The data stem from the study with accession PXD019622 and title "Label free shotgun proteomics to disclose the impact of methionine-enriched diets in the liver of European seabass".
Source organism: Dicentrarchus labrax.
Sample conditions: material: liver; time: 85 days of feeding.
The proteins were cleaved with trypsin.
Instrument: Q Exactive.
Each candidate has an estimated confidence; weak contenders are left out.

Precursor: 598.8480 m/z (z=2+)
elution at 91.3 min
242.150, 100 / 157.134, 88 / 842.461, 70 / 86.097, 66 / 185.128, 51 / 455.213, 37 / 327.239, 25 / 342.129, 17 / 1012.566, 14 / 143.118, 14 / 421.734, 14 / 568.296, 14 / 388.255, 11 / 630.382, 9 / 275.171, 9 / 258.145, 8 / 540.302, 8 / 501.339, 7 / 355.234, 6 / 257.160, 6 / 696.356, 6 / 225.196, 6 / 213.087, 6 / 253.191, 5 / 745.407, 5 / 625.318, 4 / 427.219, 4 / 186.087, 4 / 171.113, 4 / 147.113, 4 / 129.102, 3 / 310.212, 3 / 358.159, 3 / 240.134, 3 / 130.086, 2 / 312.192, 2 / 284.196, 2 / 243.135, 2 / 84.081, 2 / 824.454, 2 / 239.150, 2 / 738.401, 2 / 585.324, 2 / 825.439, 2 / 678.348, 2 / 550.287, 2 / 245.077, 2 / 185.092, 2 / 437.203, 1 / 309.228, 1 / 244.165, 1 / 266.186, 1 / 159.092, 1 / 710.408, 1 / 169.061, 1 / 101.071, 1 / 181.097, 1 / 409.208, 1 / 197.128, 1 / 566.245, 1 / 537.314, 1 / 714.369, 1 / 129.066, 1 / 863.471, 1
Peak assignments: 84.081 is immonium K-NH3 | 86.097 is immonium L/I | 101.071 is immonium Q | 129.102 is y1-H2O | 130.086 is y1-NH3 | 143.118 is internal IG-CO | 147.113 is y1 | 157.134 is a2 | 171.113 is internal IG | 185.092 is internal PD-CO | 185.128 is b2 | 213.087 is internal PD | 242.150 is b3 | 243.135 is internal EL | 245.077 is internal DE | 257.160 is y2-H2O | 258.145 is y2-NH3 | 275.171 is y2 | 284.196 is internal IGL | 327.239 is a4 | 342.129 is internal PDE | 355.234 is b4 | 358.159 is internal DEL | 388.255 is y3 | 421.734 is y7^2+ | 455.213 is internal LPDE | 501.339 is y4 | 568.296 is internal PDELI | 630.382 is y5 | 678.348 is b7-H2O | 696.356 is b7 | 745.407 is y6 | 824.454 is y7-H2O | 825.439 is y7-NH3 | 842.461 is y7 | 1012.566 is y9
Sequence: AIGLPDELIQK
Confidence in the match: high
Competing matches: none
Theoretical neutral mass: 1195.6812 Da; Intensity explained: 90%; Cleavages seen: 9 of 10; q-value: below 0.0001; Order taken from the database: A1-I2